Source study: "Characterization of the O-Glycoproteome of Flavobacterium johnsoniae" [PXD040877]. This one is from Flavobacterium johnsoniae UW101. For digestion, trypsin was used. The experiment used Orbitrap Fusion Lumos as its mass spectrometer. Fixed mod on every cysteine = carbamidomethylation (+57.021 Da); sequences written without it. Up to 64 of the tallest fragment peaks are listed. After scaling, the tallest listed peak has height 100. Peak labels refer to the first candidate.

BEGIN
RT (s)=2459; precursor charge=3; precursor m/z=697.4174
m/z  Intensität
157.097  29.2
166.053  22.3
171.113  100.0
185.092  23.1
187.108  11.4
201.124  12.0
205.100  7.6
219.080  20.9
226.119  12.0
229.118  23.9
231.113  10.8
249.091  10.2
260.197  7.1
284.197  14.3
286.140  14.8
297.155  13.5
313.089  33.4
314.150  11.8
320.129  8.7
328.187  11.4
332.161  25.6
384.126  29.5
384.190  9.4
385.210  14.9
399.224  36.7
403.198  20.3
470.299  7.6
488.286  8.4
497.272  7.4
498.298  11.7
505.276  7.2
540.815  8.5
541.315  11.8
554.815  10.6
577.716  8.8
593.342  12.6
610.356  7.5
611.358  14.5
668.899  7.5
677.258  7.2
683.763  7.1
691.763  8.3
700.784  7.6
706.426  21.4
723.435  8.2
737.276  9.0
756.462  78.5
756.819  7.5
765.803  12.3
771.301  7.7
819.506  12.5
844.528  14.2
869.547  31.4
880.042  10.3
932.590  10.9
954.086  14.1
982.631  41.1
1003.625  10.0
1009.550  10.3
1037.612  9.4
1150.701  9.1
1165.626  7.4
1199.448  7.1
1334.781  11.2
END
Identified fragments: y2 +LK at 260.197 | y7 at 756.462 | y8 +L at 869.547 | y9 +L at 982.631 | y15++ at 844.528 | y16++ +A at 880.042 | b2 +SP at 185.092 | b3 +F at 332.161 | b4 +A at 403.198 | b9 at 1009.550 | b9++ at 505.276 | b10++ +V at 554.815 | b11++ +L at 611.358 | b12 +L at 1334.781 | b3-H2O at 314.150 | a2 at 157.097 | int PQA at 297.155 | int PQAS at 384.190 | int LIKD at 470.299 | int PQASL at 497.272 | int PQASLL at 610.356
Peptide call: SPFALIKDHVLLPQASLLK (confidence 0.90)
Mods: none
Elemental formula: C99H164N24O25
Bonds covered: 8 of 18
Observed mass: 2089.230 Da
Stretches of unproven order: S1-P2, L5-H9, P13-L17, L18-K19